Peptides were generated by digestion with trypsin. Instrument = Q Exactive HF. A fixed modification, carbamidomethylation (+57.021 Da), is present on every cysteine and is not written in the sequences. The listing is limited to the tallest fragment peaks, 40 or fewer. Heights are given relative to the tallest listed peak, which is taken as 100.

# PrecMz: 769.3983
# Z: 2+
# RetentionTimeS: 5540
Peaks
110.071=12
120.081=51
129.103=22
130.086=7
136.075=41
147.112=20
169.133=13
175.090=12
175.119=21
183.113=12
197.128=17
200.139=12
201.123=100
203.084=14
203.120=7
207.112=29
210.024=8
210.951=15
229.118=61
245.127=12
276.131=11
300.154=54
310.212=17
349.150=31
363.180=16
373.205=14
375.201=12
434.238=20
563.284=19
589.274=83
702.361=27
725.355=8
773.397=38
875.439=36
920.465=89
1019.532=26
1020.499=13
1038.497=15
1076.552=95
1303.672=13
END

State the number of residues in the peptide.
15 residues.

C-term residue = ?
R (arginine).

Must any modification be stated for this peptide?
Negative.

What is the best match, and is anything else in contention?
SFGGIGVFAIPEMGR 99%

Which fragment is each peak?
175.119 (y1 +R) | 363.180 (y3 +MG) | 589.274 (y5 +PE) | 702.361 (y6 +I) | 773.397 (y7 +A) | 920.465 (y8 +F) | 1019.532 (y9 +V) | 1076.552 (y10 +G) | 1303.672 (y13 +GGI) | 349.150 (b4) | 207.112 (a2) | 375.201 (internal FGGI) | 120.081 (immonium F)

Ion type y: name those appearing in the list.
y1, y3, y5, y6, y7, y8, y9, y10 and y13.

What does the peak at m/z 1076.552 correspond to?
That's y10 at m/z 1076.552, in other words the last 10 residues (GVFAIPEMGR), charge 1+.